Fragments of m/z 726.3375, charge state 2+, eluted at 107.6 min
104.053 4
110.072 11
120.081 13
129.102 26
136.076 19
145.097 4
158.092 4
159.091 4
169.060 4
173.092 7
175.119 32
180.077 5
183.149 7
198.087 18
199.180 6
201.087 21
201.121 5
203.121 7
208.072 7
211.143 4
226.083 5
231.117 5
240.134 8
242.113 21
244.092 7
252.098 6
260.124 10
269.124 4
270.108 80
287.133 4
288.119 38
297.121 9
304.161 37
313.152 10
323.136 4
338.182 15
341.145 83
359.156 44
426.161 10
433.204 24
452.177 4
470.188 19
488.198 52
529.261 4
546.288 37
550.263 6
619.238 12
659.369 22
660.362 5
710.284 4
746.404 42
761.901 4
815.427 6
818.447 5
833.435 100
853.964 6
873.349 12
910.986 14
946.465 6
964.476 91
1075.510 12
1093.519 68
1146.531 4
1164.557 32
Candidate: (+27.99)-TGTAEMSSILEER, 0.90
PTMs: formylation on the N-terminus | Share of listed intensity explained: 75% | Cleavages seen: 10 of 12 | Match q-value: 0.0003 | Protein's organism: Mus musculus
Annotation: 104.053 M immonium, 145.097 internal-TA-CO, 158.092 y1-NH3, 169.060 b2-H2O, 173.092 internal-TA, 175.119 y1, 201.087 internal-AE, 201.121 internal-SI, 260.124 a3, 270.108 b3-H2O, 287.133 y2-NH3, 288.119 b3, 304.161 y2, 341.145 b4-H2O, 359.156 b4, 433.204 y3, 470.188 b5-H2O, 488.198 b5, 529.261 y4-NH3, 546.288 y4, 619.238 b6, 659.369 y5, 746.404 y6, 815.427 y7-H2O, 833.435 y7, 946.465 y8-H2O, 964.476 y8, 1075.510 y9-H2O, 1093.519 y9, 1164.557 y10

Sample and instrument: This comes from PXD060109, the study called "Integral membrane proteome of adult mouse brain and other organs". The sample derives from Mus musculus. Sample details: genotype: wild type; material: heart; extract: integral membrane fraction (carbonate-extracted); time: adult. Peptides were generated by digestion with trypsin.